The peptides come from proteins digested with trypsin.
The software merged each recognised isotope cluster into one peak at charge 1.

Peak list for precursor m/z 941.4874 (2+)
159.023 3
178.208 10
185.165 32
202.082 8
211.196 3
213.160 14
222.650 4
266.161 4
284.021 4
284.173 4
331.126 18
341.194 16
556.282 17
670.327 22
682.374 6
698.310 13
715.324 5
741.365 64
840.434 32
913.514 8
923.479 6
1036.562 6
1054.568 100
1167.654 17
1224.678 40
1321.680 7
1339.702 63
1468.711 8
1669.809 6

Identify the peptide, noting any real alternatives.
IVSNEN(+0.98)GIITVANSQGHK (98%)

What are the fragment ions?
a2 at 185.165, int SN at 202.082, b2 at 213.160, y2-H2O at 266.161, y2 at 284.173, int SNE at 331.126, y3 at 341.194, y5 at 556.282, y6 at 670.327, b7-NH3 at 698.310, b7 at 715.324, y7 at 741.365, y8 at 840.434, b9-H2O at 923.479, y10-H2O at 1036.562, y10 at 1054.568, y11 at 1167.654, y12 at 1224.678, y13-H2O at 1321.680, y13 at 1339.702, y16 at 1669.809

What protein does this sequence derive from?
Glucosidase II subunit alpha (LOC113506768, A0A7E5WX35, Trichoplusia ni), residues 124 to 141 (not unique: other genes encoding it, 1).